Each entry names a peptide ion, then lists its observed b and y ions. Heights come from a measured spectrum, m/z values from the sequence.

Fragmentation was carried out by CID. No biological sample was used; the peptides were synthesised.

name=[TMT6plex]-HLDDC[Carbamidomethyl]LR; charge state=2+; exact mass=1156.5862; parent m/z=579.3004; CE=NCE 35
  175.119 -> 9 y1+
  288.203 -> 6 y2+
  339.647 -> 7 y5++
  355.687 -> 4 b4++
  367.229 -> 20 b1+
  435.702 -> 8 b5++
  448.234 -> 93 y3+
  480.313 -> 13 b2+
  492.245 -> 3 b6++
  563.261 -> 100 y4+
  595.340 -> 92 b3+
  678.288 -> 14 y5+
  710.367 -> 87 b4+
  791.372 -> 31 y6+
  870.398 -> 10 b5+
  983.482 -> 17 b6+

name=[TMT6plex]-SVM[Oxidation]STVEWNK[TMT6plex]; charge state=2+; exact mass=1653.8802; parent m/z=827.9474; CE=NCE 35
  317.202 -> 19 b1+
  376.276 -> 52 y1+
  416.271 -> 25 b2+
  490.319 -> 28 y2+
  563.306 -> 12 b3+
  620.316 -> 1 y8++
  650.338 -> 10 b4+
  676.398 -> 86 y3+
  751.386 -> 21 b5+
  805.441 -> 100 y4+
  850.454 -> 16 b6+
  904.509 -> 21 y5+
  979.497 -> 49 b7+
  1005.557 -> 21 y6+
  1092.589 -> 31 y7+
  1165.576 -> 16 b8+
  1239.624 -> 19 y8+
  1279.619 -> 20 b9+
  1338.693 -> 8 y9+

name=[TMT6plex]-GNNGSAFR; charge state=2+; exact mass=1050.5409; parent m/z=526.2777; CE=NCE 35
  175.119 -> 43 y1+
  240.632 -> 1 y4++
  287.192 -> 12 b1+
  322.187 -> 8 y2+
  326.164 -> 12 y6++
  393.224 -> 8 y3+
  401.235 -> 12 b2+
  480.257 -> 16 y4+
  515.278 -> 47 b3+
  537.278 -> 17 y5+
  572.299 -> 19 b4+
  651.321 -> 18 y6+
  659.331 -> 30 b5+
  730.368 -> 100 b6+
  765.364 -> 5 y7+
  877.437 -> 49 b7+

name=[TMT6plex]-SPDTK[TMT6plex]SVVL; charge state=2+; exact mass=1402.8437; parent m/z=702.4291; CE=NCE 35
  231.170 -> 1 y2+
  317.202 -> 14 b1+
  494.297 -> 8 b5++
  529.282 -> 45 b3+
  537.813 -> 23 b6++
  544.332 -> 2 y8++
  587.348 -> 44 b7++
  630.330 -> 2 b4+
  636.882 -> 100 b8++
  774.529 -> 2 y5+
  875.576 -> 36 y6+
  990.603 -> 1 y7+
  1087.656 -> 22 y8+

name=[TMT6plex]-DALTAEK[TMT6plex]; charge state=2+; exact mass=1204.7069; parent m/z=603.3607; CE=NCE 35
  345.197 -> 83 b1+
  376.276 -> 87 y1+
  416.234 -> 49 b2+
  431.266 -> 2 y6++
  505.318 -> 36 y2+
  529.318 -> 71 b3+
  576.355 -> 64 y3+
  630.366 -> 36 b4+
  677.403 -> 100 y4+
  701.403 -> 28 b5+
  790.487 -> 50 y5+
  830.446 -> 57 b6+
  861.524 -> 82 y6+

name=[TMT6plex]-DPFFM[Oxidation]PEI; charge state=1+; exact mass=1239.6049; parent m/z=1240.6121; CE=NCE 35
  345.197 -> 2 b1+
  442.250 -> 2 b2+
  505.233 -> 2 y4+
  589.318 -> 17 b3+
  652.301 -> 1 y5+
  736.387 -> 63 b4+
  883.422 -> 100 b5+
  896.422 -> 56 y7+
  980.475 -> 3 b6+
  1109.517 -> 24 b7+

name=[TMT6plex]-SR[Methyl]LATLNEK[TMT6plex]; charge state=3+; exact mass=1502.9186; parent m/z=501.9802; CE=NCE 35
  188.642 -> 6 y1++
  244.163 -> 12 b2++
  300.705 -> 5 b3++
  310.184 -> 5 y3++
  317.202 -> 3 b1+
  336.224 -> 6 b4++
  366.726 -> 7 y4++
  376.276 -> 52 y1+
  386.748 -> 21 b5++
  417.250 -> 4 y5++
  443.290 -> 28 b6++
  452.769 -> 3 y6++
  487.319 -> 100 b2+
  505.318 -> 7 y2+
  564.832 -> 34 b8++
  594.369 -> 3 y8++
  600.403 -> 5 b3+
  619.361 -> 82 y3+
  671.440 -> 5 b4+
  732.445 -> 19 y4+
  772.488 -> 5 b5+
  833.493 -> 6 y5+
  885.572 -> 5 b6+
  904.530 -> 5 y6+
  999.615 -> 4 b7+
  1017.614 -> 3 y7+
  1128.657 -> 2 b8+

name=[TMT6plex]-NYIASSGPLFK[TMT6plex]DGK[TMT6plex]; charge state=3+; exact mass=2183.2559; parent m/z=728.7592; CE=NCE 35
  344.213 -> 11 b1+
  376.276 -> 3 y1+
  433.297 -> 65 y2+
  453.295 -> 7 y4++
  507.276 -> 20 b2+
  526.829 -> 12 y5++
  548.324 -> 13 y3+
  620.361 -> 22 b3+
  631.897 -> 15 y7++
  660.408 -> 12 y8++
  691.398 -> 24 b4+
  703.924 -> 13 y9++
  747.440 -> 19 y10++
  778.430 -> 7 b5+
  782.959 -> 41 y11++
  818.977 -> 16 b11++
  839.501 -> 26 y12++
  865.462 -> 6 b6+
  876.490 -> 100 b12++
  905.001 -> 4 b13++
  905.582 -> 11 y4+
  921.032 -> 21 y13++
  922.483 -> 14 b7+
  1019.536 -> 1 b8+
  1052.651 -> 4 y5+
  1132.620 -> 8 b9+
  1165.734 -> 1 y6+
  1262.787 -> 2 y7+
  1279.688 -> 2 b10+
  1319.809 -> 1 y8+
  1406.841 -> 1 y9+

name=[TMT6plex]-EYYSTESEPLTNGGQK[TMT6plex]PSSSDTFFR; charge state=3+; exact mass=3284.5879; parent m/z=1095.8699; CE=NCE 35
  322.187 -> 1 y2+
  359.213 -> 11 b1+
  469.256 -> 3 y3+
  473.717 -> 1 y8++
  522.276 -> 16 b2+
  570.303 -> 63 y4+
  685.339 -> 26 b3+
  700.872 -> 11 y10++
  772.371 -> 15 b4+
  793.412 -> 6 y12++
  821.923 -> 13 y13++
  859.394 -> 5 y7+
  873.419 -> 11 b5+
  878.944 -> 11 y14++
  929.468 -> 18 y15++
  946.427 -> 4 y8+
  986.010 -> 3 y16++
  1002.462 -> 33 b6+
  1034.537 -> 100 y17++
  1043.479 -> 61 y9+
  1089.494 -> 1 b7+
  1122.065 -> 38 b16++
  1142.574 -> 25 y19++
  1170.592 -> 2 b17++
  1207.095 -> 5 y20++
  1214.108 -> 4 b18++
  1218.536 -> 53 b8+
  1257.619 -> 11 y21++
  1301.140 -> 24 b20++
  1315.589 -> 2 b9+
  1358.653 -> 75 b21++
  1382.667 -> 17 y23++
  1400.737 -> 9 y10+
  1409.177 -> 2 b22++
  1428.673 -> 7 b10+
  1464.198 -> 29 y24++
  1482.711 -> 6 b23++
  1528.796 -> 11 y11+
  1529.721 -> 17 b11+
  1556.245 -> 13 b24++
  1585.817 -> 3 y12+
  1642.839 -> 5 y13+
  1643.764 -> 10 b12+
  1700.785 -> 2 b13+
  1756.882 -> 4 y14+
  1757.807 -> 5 b14+
  1857.929 -> 3 y15+
  1885.865 -> 3 b15+